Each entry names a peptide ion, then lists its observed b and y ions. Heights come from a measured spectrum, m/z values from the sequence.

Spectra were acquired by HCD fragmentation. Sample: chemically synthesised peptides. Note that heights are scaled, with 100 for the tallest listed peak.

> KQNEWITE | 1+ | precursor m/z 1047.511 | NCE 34
249.108 13 y2
257.161 28 b2
371.204 35 b3
500.246 56 b4
686.326 84 b5
799.410 100 b6
900.457 25 b7

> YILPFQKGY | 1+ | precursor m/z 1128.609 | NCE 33
277.155 29 b2
367.198 37 y3
390.239 8 b3
487.292 6 b4
495.256 17 y4
634.360 3 b5
642.325 7 y5
739.377 100 y6
762.419 5 b6
852.461 23 y7
890.513 2 b7
947.535 9 b8
965.545 2 y8

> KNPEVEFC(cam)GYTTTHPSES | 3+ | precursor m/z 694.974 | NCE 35
106.050 32 y1
243.145 29 b2
419.177 72 y4
469.241 23 b4
556.236 29 y5
568.309 47 b5
657.284 14 y6
697.352 100 b6
758.332 42 y7
844.420 41 b7
859.379 58 y8
1004.451 12 b8
1022.443 18 y9
1061.472 34 b9
1079.464 37 y10

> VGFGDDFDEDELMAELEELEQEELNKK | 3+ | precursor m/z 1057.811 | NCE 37
147.113 61 y1
275.208 45 y2
389.251 100 y3
502.335 51 y4
631.377 51 y5
760.420 58 y6
853.336 28 b8
888.479 57 y7
1017.521 97 y8
1097.406 56 b10
1130.605 84 y9
1226.448 62 b11
1259.648 47 y10
1339.532 44 b12
1388.690 79 y11
1501.774 58 y12
1630.817 55 y13

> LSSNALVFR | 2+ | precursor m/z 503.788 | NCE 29
175.119 8 y1
201.123 33 b2
288.155 1 b3
303.192 1 y5(2+)
322.187 22 y2
360.214 1 y6(2+)
402.198 2 b4
403.730 2 y7(2+)
421.256 42 y3
447.246 2 y8(2+)
473.235 7 b5
534.340 51 y4
586.320 1 b6
605.377 35 y5
719.420 28 y6
806.452 100 y7
893.484 73 y8

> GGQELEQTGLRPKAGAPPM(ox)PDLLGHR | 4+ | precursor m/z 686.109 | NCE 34
115.050 11 b2
175.119 18 y1
241.645 2 y4(2+)
243.109 17 b3
298.187 1 y5(2+)
312.178 4 y2
369.199 16 y3
372.151 14 b4
404.227 16 y7(2+)
482.283 20 y4
485.235 6 b5
508.271 1 b15(3+)
526.271 5 y9(2+)
564.301 4 b17(3+)
574.798 29 y10(2+)
595.367 31 y5
614.278 2 b6
710.053 3 y20(3+)
710.394 10 y6
753.067 2 y21(3+)
790.762 3 y22(3+)
797.421 19 b16(2+)
807.447 100 y7
833.776 3 y23(3+)
954.483 4 y8
967.991 3 b19(2+)
1051.535 7 y9
1148.588 3 y10
1169.591 3 b11

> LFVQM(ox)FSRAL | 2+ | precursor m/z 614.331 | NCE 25
132.102 2 y1
203.139 8 y2
261.160 100 b2
359.240 14 y3
360.228 24 b3
370.692 1 y6(2+)
434.721 24 y7(2+)
446.272 21 y4
484.255 65 y8(2+)
488.287 7 b4
513.266 40 b8(2+)
548.784 45 b9(2+)
557.789 20 y9(2+)
593.341 29 y5
635.322 8 b5
740.376 34 y6
782.391 4 b6
868.435 48 y7
869.423 16 b7
967.503 44 y8
1025.524 4 b8
1096.561 2 b9
1114.571 5 y9

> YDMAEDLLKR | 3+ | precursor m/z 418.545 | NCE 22
175.119 2 y1
265.195 4 y4(2+)
279.098 22 b2
303.214 2 y2
322.708 4 y5(2+)
387.229 7 y6(2+)
410.138 1 b3
416.298 3 y3
422.748 29 y7(2+)
488.268 100 y8(2+)
529.382 2 y4
545.782 83 y9(2+)
644.409 5 y5
773.452 7 y6
844.489 7 y7

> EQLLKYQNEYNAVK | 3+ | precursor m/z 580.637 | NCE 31
147.113 26 y1
246.181 15 y2
258.108 23 b2
297.666 2 y5(2+)
317.218 10 y3
371.193 2 b3
431.261 16 y4
594.325 39 y5
628.817 100 y10(2+)
685.359 72 y11(2+)
723.367 23 y6
741.901 58 y12(2+)
775.435 3 b6
837.410 38 y7
903.493 2 b7
965.469 18 y8
1128.532 40 y9
1256.627 7 y10

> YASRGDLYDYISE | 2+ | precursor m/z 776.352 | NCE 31
148.060 17 y1
235.092 55 y2
348.177 3 y3
382.190 1 b7(2+)
463.722 1 b8(2+)
478.241 2 b4
511.240 1 y4
521.235 18 b9(2+)
535.262 1 b5
602.767 2 b10(2+)
650.289 10 b6
659.302 1 y11(2+)
659.309 1 b11(2+)
702.825 1 b12(2+)
763.373 10 b7
926.437 10 b8
1041.464 100 b9
1204.527 60 b10
1317.596 19 y11
1317.611 19 b11
1404.643 1 b12